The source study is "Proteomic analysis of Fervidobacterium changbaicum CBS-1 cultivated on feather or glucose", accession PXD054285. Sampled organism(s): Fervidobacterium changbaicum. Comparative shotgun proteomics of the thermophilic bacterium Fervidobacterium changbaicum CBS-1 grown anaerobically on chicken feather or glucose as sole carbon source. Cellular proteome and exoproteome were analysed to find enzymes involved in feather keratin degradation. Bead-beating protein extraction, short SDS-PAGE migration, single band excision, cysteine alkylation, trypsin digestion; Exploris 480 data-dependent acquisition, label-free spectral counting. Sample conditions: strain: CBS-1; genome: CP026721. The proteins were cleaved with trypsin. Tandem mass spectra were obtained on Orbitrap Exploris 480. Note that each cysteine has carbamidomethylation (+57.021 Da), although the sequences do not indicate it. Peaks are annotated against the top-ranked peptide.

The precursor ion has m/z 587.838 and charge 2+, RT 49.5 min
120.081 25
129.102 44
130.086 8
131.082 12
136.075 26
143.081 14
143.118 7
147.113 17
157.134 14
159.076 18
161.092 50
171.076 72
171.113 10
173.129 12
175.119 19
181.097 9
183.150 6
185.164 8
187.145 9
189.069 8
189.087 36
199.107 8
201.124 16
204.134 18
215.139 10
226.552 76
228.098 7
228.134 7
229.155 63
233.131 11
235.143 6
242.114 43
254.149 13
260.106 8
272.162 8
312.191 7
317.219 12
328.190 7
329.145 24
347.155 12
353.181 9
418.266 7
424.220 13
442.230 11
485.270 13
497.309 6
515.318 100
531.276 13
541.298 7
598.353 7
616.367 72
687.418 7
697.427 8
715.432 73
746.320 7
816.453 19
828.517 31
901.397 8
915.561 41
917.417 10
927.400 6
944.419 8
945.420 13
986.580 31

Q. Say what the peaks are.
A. y5 515.318; y7 715.432; y6 616.367; b2-H2O 171.076; a2 161.092; y1-H2O 129.102; b3-H2O 242.114; b2 189.087; y8 828.517; y10 986.580; b4-H2O 329.145; y2 204.134; SA internal 159.076; y1 147.113; SL internal 201.124; ASL-H2O internal 254.149; y3 317.219; SA-CO internal 131.082; SL-CO internal 173.129; b4 347.155; b5-H2O 442.230; LG internal 171.113; TL internal 215.139; TP-H2O internal 181.097; TL-CO internal 187.145; TP internal 199.107; ASL internal 272.162; y1-NH3 130.086; y7-H2O 697.427; y4 418.266; LG-CO internal 143.118; y6-H2O 598.353; PTL internal 312.191; b6-H2O 541.298; y5-H2O 497.309

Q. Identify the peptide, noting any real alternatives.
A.
  TSASLVTPTLGK | near certain, 99%

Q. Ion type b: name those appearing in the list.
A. b2 and b4.

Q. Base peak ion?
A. At m/z 515.318 the ion is y5, which denotes the last 5 residues (PTLGK), charge 1+.

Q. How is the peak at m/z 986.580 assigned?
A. Peak m/z 986.580 -> y10: the last 10 residues (ASLVTPTLGK), charge 1+.